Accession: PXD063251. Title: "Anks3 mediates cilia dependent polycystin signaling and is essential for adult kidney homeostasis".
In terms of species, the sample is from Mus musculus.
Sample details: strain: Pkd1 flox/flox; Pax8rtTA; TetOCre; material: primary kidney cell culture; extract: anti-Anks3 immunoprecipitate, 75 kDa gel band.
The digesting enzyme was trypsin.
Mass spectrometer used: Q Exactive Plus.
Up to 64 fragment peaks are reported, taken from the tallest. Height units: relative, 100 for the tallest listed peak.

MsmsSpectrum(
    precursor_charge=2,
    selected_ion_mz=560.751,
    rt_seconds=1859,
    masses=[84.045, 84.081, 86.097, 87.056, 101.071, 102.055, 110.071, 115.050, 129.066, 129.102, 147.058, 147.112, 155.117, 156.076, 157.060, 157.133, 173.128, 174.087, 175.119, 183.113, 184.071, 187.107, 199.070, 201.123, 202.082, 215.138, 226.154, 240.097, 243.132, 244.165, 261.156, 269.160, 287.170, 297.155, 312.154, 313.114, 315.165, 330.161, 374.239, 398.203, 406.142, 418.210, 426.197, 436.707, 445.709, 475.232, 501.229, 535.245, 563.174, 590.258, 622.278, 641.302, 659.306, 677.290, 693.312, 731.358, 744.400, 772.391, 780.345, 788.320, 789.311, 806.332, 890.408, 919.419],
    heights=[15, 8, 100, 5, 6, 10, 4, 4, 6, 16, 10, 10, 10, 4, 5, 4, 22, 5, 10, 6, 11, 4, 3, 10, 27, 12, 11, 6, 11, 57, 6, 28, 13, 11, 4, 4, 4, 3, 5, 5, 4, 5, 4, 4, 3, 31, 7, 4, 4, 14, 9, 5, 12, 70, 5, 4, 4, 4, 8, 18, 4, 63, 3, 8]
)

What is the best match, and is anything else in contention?
GGSLESDGC[+71.0371]PK
Posterior probability: 0.90
Close rivals: none

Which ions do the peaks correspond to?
{"147.11": "y1", "244.17": "y2", "418.21": "y3", "475.23": "y4", "590.26": "y5", "677.29": "y6", "806.33": "y7", "919.42": "y8", "115.05": "b2", "202.08": "b3", "315.17": "b4", "129.10": "y1-H2O", "226.15": "y2-H2O", "788.32": "y7-H2O", "789.31": "y7-NH3", "184.07": "b3-H2O", "297.16": "b4-H2O", "426.20": "b5-H2O", "87.06": "a2", "174.09": "a3", "287.17": "a4", "173.13": "internal SL-CO", "183.11": "internal SL-H2O", "201.12": "internal SL", "215.14": "internal LE-CO", "243.13": "internal LE", "84.05": "imm(E-H2O)", "84.08": "imm(K-NH3)", "86.10": "imm(L/I)", "102.06": "imm(E)"}